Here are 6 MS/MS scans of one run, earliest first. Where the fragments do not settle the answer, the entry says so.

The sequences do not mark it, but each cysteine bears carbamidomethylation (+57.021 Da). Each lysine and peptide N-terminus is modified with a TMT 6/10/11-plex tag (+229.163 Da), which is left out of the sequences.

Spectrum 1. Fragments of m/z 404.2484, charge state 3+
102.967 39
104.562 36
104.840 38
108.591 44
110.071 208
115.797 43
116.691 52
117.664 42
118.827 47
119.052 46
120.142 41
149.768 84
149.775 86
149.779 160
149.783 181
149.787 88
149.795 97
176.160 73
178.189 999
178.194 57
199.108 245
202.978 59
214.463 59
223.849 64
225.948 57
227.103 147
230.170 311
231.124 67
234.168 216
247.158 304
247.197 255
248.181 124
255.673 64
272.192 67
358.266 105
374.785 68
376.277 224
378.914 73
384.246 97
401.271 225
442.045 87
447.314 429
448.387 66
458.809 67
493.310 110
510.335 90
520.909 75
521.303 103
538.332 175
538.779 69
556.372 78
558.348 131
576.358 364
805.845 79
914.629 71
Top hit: no reliable match

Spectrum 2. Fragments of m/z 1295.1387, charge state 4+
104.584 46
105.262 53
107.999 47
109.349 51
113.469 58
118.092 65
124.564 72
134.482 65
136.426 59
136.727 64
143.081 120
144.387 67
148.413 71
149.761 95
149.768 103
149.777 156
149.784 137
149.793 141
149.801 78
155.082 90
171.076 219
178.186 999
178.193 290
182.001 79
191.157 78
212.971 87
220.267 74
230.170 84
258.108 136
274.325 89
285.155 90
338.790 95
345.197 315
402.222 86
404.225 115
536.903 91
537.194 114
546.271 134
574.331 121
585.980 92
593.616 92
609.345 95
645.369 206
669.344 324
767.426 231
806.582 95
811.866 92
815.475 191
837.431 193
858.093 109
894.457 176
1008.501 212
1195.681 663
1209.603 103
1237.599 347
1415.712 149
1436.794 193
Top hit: no peptide assigned

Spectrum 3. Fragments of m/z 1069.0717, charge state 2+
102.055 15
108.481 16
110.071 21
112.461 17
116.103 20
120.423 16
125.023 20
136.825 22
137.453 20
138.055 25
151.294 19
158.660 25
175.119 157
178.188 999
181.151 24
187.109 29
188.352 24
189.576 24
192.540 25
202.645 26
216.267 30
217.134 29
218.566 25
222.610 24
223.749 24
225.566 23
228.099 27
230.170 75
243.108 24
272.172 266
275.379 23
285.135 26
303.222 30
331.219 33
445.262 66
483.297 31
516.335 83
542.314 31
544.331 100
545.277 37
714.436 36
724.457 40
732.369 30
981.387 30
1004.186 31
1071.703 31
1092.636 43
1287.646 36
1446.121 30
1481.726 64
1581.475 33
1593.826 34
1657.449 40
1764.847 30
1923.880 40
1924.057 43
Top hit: TNVLGHLQQGGAPTPFDR
Assignment confidence: moderate, 80%
Marked peaks: imm H at 110.071; y1 at 175.119; whole tag at 230.170; int(QGG) at 243.108; a1 at 303.222; b1 at 331.219; b2 at 445.262; a3 at 516.335; b3 at 544.331; b5 at 714.436; y6 at 732.369; b8 at 1092.636; y15 at 1593.826

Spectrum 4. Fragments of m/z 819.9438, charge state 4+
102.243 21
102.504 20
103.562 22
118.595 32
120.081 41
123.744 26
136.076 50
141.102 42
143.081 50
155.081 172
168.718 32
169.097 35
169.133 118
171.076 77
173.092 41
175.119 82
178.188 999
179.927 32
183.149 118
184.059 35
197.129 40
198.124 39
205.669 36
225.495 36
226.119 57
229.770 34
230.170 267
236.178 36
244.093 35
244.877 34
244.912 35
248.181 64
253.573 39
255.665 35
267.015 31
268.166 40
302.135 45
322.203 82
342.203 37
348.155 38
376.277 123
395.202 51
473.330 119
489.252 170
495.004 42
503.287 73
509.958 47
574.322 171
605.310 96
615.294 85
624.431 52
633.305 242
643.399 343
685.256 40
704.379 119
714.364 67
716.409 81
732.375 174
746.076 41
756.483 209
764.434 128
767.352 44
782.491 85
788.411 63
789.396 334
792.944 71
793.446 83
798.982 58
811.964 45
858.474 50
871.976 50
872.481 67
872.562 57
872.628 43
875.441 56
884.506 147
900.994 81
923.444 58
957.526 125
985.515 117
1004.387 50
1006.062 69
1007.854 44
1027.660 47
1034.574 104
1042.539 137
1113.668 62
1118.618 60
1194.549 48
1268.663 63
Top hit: not identified

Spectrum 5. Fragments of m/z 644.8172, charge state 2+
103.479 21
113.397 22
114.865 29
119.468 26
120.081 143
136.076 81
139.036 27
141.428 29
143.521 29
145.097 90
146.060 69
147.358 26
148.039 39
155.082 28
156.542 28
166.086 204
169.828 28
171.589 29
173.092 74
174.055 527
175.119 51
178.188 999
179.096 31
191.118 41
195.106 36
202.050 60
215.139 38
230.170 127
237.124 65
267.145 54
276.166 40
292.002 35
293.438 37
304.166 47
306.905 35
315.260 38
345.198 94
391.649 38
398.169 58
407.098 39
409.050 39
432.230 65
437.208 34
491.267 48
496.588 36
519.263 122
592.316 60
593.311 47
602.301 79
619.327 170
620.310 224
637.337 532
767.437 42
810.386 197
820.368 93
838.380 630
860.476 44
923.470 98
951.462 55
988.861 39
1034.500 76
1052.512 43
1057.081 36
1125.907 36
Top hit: no peptide assigned

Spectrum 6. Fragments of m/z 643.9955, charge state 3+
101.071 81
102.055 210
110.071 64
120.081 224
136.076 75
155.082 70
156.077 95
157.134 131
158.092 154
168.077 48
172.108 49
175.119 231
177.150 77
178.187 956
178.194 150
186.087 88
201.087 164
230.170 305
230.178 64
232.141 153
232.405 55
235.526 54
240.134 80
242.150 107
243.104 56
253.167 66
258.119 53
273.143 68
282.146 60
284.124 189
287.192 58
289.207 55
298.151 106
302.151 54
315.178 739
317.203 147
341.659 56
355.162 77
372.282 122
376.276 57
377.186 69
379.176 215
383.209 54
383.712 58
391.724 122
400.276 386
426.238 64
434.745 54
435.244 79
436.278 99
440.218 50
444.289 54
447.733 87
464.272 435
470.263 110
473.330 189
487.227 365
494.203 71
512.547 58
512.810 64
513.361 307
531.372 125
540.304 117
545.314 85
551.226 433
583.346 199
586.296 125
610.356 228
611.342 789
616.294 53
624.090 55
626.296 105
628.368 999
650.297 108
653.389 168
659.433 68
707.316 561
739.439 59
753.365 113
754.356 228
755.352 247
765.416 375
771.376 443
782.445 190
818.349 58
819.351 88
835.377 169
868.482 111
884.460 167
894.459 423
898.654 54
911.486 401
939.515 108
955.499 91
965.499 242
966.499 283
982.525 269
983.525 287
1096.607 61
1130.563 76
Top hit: none found

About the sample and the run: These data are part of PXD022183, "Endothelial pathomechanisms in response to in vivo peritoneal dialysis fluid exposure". The sample originates from Homo sapiens. Protease used: trypsin. Which instrument and fragmentation? Q Exactive and HCD.